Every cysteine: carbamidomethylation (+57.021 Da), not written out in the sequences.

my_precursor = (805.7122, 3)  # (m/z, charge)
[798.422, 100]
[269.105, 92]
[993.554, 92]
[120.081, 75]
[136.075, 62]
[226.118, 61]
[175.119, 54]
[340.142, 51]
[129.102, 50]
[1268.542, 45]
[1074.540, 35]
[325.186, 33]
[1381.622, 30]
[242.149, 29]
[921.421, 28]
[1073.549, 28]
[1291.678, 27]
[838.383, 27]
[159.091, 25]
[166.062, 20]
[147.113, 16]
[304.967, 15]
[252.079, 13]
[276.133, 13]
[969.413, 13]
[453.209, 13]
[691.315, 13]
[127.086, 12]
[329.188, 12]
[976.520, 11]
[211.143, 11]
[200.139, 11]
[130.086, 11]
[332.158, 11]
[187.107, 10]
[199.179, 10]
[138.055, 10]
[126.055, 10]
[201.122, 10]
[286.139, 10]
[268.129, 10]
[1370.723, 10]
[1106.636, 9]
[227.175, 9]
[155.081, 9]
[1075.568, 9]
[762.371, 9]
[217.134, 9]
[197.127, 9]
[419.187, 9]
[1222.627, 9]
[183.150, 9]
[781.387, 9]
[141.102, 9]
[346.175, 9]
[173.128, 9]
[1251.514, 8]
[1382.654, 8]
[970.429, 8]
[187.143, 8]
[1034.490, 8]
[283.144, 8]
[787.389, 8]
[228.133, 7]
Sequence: MHAPQVADAILGNQMFTHYDR
Certainty: very strong
What each peak is: 120.081 (F immonium), 136.075 (Y immonium), 175.119 (y1), 269.105 (b2), 286.139 (internal VAD), 325.186 (internal PQV), 340.142 (b3), 419.187 (b4-H2O), 453.209 (y3), 691.315 (y5), 838.383 (y6), 921.421 (b9), 969.413 (y7), 1034.490 (b10), 1251.514 (y10-NH3), 1268.542 (y10), 1381.622 (y11)

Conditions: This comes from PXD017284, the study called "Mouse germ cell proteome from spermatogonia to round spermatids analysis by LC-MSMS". The sample was prepared from Mus musculus. The sample: material: male germ cells; fraction: fraction 5. Digestion protease: trypsin. The instrument in this experiment was Q Exactive HF; ions were fragmented by HCD.